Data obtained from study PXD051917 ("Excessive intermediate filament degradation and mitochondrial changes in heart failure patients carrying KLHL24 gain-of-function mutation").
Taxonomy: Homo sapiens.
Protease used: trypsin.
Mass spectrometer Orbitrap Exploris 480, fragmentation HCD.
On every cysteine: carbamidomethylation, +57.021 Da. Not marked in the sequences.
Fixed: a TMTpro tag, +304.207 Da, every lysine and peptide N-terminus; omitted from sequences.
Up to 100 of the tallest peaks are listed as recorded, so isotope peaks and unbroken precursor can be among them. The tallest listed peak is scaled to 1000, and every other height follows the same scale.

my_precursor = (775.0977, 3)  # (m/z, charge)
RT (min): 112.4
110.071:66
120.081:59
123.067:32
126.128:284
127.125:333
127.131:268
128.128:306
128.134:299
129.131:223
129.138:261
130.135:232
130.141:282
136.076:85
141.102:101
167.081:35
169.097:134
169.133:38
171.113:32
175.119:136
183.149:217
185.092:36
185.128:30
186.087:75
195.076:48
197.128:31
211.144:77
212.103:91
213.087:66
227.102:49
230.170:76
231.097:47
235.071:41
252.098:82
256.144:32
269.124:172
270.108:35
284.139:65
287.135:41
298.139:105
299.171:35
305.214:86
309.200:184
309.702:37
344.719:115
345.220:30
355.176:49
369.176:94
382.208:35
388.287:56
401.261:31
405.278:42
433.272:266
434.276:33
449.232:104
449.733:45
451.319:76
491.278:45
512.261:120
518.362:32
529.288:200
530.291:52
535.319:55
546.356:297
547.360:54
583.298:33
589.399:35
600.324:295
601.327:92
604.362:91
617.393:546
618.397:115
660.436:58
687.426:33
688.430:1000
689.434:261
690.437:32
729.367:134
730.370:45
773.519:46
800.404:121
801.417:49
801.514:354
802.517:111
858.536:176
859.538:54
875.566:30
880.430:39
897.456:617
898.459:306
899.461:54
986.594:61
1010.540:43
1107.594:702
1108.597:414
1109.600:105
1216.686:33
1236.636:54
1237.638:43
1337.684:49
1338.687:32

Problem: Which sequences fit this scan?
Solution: QLAALGQTEPLPAEAPWAR (very high)

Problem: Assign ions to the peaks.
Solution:
ion	m/z
y(1)	175.119
y(4)	529.288
y(5)	600.324
y(6)	729.367
y(7)	800.404
y(8)	897.456
y(8)++	449.232
y(9)	1010.540
y(10)	1107.594
y(11)	1236.636
y(12)	1337.684
b(1)	433.272
b(2)	546.356
b(3)	617.393
b(4)	688.430
b(5)	801.514
b(6)	858.536
b(7)	986.594
b(9)	1216.686
y(4)-NH3	512.261
y(5)-NH3	583.298
y(8)-NH3	880.430
a(1)	405.278
a(2)	518.362
a(3)	589.399
a(4)	660.436
a(5)	773.519
int PA-CO	141.102
int PA	169.097
int LG	171.113
int PL-CO	183.149
int LA	185.128
int GQ	186.087
int PL	211.144
int TE-H2O	213.087
int EP	227.102
int TE	231.097
int PW-CO	256.144
int GQT-H2O	269.124
int PW	284.139
int GQT	287.135
int PAE	298.139
int LGQ	299.171
int APW	355.176
int PAEA	369.176
intact tag	305.214
tag reporter	126.128
tag reporter	127.125
tag reporter	127.131
tag reporter	128.128
tag reporter	128.134
tag reporter	129.131
tag reporter	129.138
tag reporter	130.135
tag reporter	130.141
b(1) M+1	434.276
y(8)++ M+1	449.733
y(4) M+1	530.291
b(2) M+1	547.360
y(5) M+1	601.327
b(3) M+1	618.397
b(4) M+1	689.434
b(4) M+2	690.437
y(6) M+1	730.370
b(5) M+1	802.517
b(6) M+1	859.538
y(8) M+1	898.459
y(8) M+2	899.461
y(10) M+1	1108.597
y(10) M+2	1109.600
y(11) M+1	1237.638
y(12) M+1	1338.687

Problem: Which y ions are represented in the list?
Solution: y1, y4, y5, y6, y7, y8, y9, y10, y11 and y12.